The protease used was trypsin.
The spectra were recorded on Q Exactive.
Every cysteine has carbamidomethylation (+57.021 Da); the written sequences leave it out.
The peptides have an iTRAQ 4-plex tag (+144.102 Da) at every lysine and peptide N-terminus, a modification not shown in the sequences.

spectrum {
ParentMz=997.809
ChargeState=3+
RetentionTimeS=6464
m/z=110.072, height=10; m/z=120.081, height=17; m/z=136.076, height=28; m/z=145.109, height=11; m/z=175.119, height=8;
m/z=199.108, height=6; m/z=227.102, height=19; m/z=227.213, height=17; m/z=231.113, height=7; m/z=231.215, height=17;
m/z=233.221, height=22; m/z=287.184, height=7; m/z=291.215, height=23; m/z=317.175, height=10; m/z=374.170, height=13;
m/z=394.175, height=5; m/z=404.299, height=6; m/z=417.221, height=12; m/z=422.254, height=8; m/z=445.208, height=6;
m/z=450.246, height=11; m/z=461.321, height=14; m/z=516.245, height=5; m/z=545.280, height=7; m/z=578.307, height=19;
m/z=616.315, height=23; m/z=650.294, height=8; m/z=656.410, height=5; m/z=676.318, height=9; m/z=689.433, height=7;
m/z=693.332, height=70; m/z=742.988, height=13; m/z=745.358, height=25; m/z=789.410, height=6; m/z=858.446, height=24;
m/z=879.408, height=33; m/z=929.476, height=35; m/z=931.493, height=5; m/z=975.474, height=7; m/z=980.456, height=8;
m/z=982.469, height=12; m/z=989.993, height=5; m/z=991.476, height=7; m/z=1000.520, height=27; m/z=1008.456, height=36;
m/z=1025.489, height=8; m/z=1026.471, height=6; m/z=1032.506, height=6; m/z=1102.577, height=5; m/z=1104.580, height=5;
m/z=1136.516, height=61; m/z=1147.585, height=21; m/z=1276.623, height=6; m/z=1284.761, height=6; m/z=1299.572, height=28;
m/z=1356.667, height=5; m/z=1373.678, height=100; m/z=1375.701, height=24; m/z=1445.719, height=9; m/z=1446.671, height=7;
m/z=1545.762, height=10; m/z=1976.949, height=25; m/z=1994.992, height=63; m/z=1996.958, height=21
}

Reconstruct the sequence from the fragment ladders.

For precursor m/z 997.809 and charge 3+: neutral mass 2990.405 Da.

Reading the y ions from the C-terminus, with water plus a proton (19.018) as the start:
y1 175.119: +156.101 = R
y ion 417.221: +242.102 = possibly N + Q (order not shown)
y ion 545.280: +128.059 = Q
y ion 616.315: +71.035 = A
y ion 745.358: +129.043 = E
y ion 858.446: +113.088 = L/I
y ion 929.476: +71.030 = A
y ion 1000.520: +71.044 = A
y ion 1147.585: +147.065 = F
y ion 1276.623: +129.038 = E
y ion 1373.678: +97.055 = P
y ion 1545.762: +172.084 = possibly A + T (order not shown)
Delta (MH+ - last y): 1445.65 = an open gap

Take a proton (1.007) as the start and read the b series from the N-terminus:
b2 287.184: +286.177 = a mass that would fit A + A, after taking off the terminal +144.10
b3 450.246: +163.062 = Y
b4 578.307: +128.061 = Q
b5 693.332: +115.025 = D
b6 879.408: +186.076 = W
b7 1008.456: +129.048 = E
b8 1136.516: +128.060 = Q
b9 1299.572: +163.056 = Y

Given the precursor mass, the b ion at 1299.572 and the y ion at 1545.762 break bonds that are 147.09 apart: F

These steps get as far as <gap 286.177>YQDWEQYF<gap 172.084>PEFAALEAQ<gap 242.102>R, leaving the gaps open. Read L as L or I.

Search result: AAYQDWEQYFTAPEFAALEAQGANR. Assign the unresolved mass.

- [iTRAQ4plex]-AA: calculated 286.176, observed 286.177
- TA: calculated 172.085, observed 172.084
- GAN: calculated 242.102, observed 242.102
Total: 2990.396 Da calculated, 2990.405 Da from the precursor.

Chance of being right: 99%
Explained peaks: 1373.678 = y13; 693.332 = b5; 1136.516 = b8; 1008.456 = b7; 929.476 = y9; 879.408 = b6; 136.076 = imm. Y; 1299.572 = b9; 1000.520 = y10; 745.358 = y7; 858.446 = y8; 616.315 = y6; 1147.585 = y11; 578.307 = b4; 227.102 = internal-PE; 120.081 = imm. F; 374.170 = internal-PEF; 417.221 = y4; 450.246 = b3; 145.109 = intact tag; 1545.762 = y15; 980.456 = a7; 175.119 = y1; 422.254 = a3; 545.280 = y5; 287.184 = b2; 199.108 = internal-PE-CO; 445.208 = internal-APEF; 1276.623 = y12; 1356.667 = y13-NH3; 516.245 = internal-PEFAA